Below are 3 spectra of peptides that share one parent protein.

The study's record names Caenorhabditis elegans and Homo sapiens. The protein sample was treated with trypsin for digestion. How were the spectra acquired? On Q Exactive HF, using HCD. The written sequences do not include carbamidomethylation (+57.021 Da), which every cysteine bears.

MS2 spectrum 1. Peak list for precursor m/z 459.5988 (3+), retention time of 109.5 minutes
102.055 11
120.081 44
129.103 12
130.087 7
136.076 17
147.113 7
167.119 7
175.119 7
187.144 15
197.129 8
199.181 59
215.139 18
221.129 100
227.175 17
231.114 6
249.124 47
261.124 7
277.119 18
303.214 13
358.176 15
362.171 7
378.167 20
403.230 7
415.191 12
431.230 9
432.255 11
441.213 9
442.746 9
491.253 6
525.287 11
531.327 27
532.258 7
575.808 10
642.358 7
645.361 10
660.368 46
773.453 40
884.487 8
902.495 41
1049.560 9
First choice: ILTFEIEVERK (confident, 99%)
What each peak is: imm. E at 102.06, imm. F at 120.08, y1-H2O at 129.10, y1-NH3 at 130.09, y1 at 147.11, internal LT-CO at 187.14, internal LT-H2O at 197.13, a2 at 199.18, internal LT at 215.14, internal TF-CO at 221.13, b2 at 227.18, internal TF-H2O at 231.11, internal TF at 249.12, internal FE at 277.12, y2 at 303.21, internal TFE at 378.17, y3 at 432.26, y7-H2O++ at 442.75, internal LTFE at 491.25, y8++ at 525.29, y4 at 531.33, y9++ at 575.81, y5-H2O at 642.36, y5 at 660.37, y6 at 773.45, y7-H2O at 884.49, y7 at 902.50, y8 at 1049.56

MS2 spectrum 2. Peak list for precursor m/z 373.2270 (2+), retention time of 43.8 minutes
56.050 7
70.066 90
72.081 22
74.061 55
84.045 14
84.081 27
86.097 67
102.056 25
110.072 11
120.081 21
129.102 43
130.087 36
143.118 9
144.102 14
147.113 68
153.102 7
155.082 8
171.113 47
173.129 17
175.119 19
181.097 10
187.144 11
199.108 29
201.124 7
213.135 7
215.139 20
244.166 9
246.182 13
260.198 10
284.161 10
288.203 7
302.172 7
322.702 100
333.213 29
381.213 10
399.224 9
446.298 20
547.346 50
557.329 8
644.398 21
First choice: TPTLSVK (confident, 99%)
What each peak is: imm. P at 70.07, imm. V at 72.08, a1 at 74.06, imm. K-NH3 at 84.08, imm. L/I at 86.10, y1-H2O at 129.10, y1-NH3 at 130.09, y1 at 147.11, a2 at 171.11, internal LS-CO at 173.13, b2-H2O at 181.10, b2 at 199.11, internal LS at 201.12, y4-NH3++ at 215.14, y2 at 246.18, internal TLS-H2O at 284.16, internal TLS at 302.17, y6++ at 322.70, y3 at 333.21, internal PTLS at 399.22, y4 at 446.30, y5 at 547.35, y6 at 644.40

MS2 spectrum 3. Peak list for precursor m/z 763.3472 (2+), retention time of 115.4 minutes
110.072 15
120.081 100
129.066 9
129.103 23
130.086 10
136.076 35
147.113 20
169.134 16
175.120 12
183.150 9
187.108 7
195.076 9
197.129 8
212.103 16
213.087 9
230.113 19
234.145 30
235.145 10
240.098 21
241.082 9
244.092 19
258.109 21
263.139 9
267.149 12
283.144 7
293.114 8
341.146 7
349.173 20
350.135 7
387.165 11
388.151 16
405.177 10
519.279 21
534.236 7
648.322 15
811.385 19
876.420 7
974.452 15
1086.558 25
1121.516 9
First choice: QEFFYYEGIDSK (confident, 99%)
What each peak is: imm. F at 120.08, y1-H2O at 129.10, y1-NH3 at 130.09, imm. Y at 136.08, y1 at 147.11, a2 at 230.11, y2 at 234.15, b2-H2O at 240.10, b2-NH3 at 241.08, b2 at 258.11, internal YE at 293.11, y3 at 349.17, internal YEG at 350.14, b3-H2O at 387.17, b3-NH3 at 388.15, b3 at 405.18, y5 at 519.28, b4-H2O at 534.24, y6 at 648.32, y7 at 811.39, y8 at 974.45, y9 at 1121.52

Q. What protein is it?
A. Alpha-mannosidase (aman-1, Q20829, Caenorhabditis elegans).

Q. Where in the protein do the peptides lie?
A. TPTLSVK (337-343), QEFFYYEGIDSK (606-617), ILTFEIEVERK (941-951).

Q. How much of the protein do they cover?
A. 30 of its 955 residues (3%).